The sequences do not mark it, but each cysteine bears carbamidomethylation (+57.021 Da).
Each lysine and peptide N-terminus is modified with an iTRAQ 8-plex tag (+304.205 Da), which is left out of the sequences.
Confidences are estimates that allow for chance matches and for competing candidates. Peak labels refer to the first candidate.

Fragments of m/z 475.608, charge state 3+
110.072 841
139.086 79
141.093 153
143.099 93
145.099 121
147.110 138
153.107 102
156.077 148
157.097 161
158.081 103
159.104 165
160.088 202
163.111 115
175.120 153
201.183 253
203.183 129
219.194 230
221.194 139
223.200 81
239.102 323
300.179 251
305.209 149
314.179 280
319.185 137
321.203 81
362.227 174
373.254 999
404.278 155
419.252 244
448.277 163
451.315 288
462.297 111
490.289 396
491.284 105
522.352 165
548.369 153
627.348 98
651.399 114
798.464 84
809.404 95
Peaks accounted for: imm. H at 110.072; intact tag at 305.209; b3^2 at 314.179; b1 at 419.252; y1 at 451.315; a2 at 462.297; b2 at 490.289; y2 at 522.352; b3 at 627.348; y3 at 651.399; y4 at 798.464
Potential peptides:
1. NAHFEAK - confident, 99%
Modifications: only the fixed ones
Elemental formula: C50[13C]14H101N17[15N]2O17
Share of listed intensity explained: 35%
Neutral mass: 1423.802 Da
Termini: one end was not made by the enzyme
Residues whose order the peaks leave open: none

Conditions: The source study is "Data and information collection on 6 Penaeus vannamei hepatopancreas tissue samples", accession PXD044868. Sample source (organism): Penaeus vannamei. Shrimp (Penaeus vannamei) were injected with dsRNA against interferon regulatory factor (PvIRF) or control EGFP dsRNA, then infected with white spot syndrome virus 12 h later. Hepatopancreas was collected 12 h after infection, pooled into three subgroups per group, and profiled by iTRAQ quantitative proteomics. Protein cleavage by trypsin. The instrument was Q Exactive HF.